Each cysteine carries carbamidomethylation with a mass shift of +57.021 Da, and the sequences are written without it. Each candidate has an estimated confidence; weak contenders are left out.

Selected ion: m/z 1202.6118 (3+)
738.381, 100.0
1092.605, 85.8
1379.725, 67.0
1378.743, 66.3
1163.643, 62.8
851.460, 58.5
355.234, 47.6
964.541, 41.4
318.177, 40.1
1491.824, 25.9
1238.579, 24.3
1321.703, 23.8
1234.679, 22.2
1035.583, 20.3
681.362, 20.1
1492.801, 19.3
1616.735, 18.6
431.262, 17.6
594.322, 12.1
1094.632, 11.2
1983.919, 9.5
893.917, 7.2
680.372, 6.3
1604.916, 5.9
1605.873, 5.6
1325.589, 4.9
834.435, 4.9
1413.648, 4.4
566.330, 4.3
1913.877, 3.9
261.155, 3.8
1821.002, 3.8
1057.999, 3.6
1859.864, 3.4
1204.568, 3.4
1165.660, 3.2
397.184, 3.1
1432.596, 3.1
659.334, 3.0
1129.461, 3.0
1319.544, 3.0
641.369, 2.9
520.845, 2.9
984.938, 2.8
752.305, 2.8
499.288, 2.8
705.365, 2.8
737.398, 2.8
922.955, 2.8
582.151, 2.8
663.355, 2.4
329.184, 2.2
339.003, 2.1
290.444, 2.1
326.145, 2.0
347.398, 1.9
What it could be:
- LIQPNNGGGGSNESSGFGLGSAILGSAAGAILGSYIGNK [99%]
Formula: C155H249N45O54
Calculated mass: 3604.8122 Da
Intensity explained: 81%
Bonds covered: 23 of 38
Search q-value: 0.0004
Precursor neutral mass: 3604.814 Da
Interpreted peaks:
y7: 738.38
y11: 1092.61
y15: 1378.74
y12: 1163.64
y8: 851.46
b3: 355.23
y9: 964.54
y3: 318.18
y16: 1491.82
b13: 1238.58
y14: 1321.70
y13: 1234.68
y10: 1035.58
y6: 681.36
b17: 1616.74
y4: 431.26
y5: 594.32
b22-H2O: 1983.92
b6: 680.37
y17: 1604.92
b14: 1325.59
y8-NH3: 834.44
b5: 566.33
b21-NH3: 1913.88
y2: 261.16
b7: 737.40
b6-NH3: 663.36
internal LGSA: 329.18
internal PNN: 326.15

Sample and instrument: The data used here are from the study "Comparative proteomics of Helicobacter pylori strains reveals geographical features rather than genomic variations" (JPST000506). Sample details: organism: Helicobacter pylori. Protease for the digest: trypsin.